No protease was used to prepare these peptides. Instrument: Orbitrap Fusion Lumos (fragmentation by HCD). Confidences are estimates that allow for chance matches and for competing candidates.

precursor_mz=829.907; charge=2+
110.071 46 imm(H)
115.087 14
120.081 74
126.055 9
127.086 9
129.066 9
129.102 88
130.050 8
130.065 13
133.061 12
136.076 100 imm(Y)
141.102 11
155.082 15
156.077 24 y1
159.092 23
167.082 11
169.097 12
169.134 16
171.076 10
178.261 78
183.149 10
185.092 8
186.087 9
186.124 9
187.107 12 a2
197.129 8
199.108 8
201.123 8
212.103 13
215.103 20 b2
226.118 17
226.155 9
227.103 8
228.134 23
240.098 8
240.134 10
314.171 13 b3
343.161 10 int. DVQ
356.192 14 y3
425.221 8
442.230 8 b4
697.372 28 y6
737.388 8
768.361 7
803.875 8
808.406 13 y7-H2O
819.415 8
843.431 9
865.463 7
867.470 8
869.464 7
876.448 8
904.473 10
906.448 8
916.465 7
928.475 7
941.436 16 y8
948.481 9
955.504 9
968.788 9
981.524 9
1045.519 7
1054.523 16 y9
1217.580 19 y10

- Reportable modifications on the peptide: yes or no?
  No, none to report.

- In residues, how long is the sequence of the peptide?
  14 residues long.

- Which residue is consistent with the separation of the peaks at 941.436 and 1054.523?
  That is a gap of 113.087, so it matches leucine or isoleucine (L/I) (residue mass 113.084).

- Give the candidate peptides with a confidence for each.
  VDVQYLDEPMLTVH
P(correct): 99%
Lower-ranked matches: none close

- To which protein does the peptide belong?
  MAM domain-containing glycosylphosphatidylinositol anchor protein 1 (MDGA1, Q8NFP4), residues 124 to 137.

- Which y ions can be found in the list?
  y1, y3, y6, y8, y9 and y10.

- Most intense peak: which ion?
  The peak at m/z 136.076 is assigned to imm(Y), which represents the immonium ion of tyrosine.

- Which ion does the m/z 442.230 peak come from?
  The peak at m/z 442.230 is assigned to b4, which represents the first 4 residues (VDVQ), charge 1+.